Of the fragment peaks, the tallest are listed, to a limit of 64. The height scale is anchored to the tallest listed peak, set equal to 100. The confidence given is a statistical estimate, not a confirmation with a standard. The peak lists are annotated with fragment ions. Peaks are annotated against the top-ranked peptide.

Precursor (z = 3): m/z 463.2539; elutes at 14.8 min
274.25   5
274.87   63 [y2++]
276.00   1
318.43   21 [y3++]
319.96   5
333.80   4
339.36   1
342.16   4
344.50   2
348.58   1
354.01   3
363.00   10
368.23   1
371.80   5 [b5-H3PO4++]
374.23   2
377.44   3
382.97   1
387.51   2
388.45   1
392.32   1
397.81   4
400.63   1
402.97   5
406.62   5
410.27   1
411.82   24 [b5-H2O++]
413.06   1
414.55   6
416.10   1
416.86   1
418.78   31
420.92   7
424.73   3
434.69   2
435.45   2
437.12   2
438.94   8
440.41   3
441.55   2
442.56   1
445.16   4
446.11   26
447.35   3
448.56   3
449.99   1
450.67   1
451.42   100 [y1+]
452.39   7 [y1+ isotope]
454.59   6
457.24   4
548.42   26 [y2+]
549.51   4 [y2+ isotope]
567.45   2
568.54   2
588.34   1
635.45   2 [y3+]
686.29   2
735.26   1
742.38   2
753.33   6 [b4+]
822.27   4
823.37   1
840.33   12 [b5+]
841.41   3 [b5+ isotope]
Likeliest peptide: (tmtpro)-S(ph)PPSSPK(tmtpro), probability 0.95
Modified residues: a TMTpro tag on the N-terminus, phosphorylation on S1 and a TMTpro tag on K7
Monoisotopic mass: 1386.7405 Da
Backbone bonds with an ion: 3 of 6
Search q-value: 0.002
Measured neutral mass: 1386.740 Da

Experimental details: This sample is of Mus musculus origin. Recorded for this sample: strain: Collaborative Cross strains (mixed in multiplex); material: kidney; treatment: fasted 6 hours; extract: Fe-NTA phosphopeptide enrichment; multiplexed samples: male and female mice of 58 Collaborative Cross strains plus pooled reference. Digest: trypsin. Precursor fragmentation: CID. Fragment tolerance: 0.5 m/z.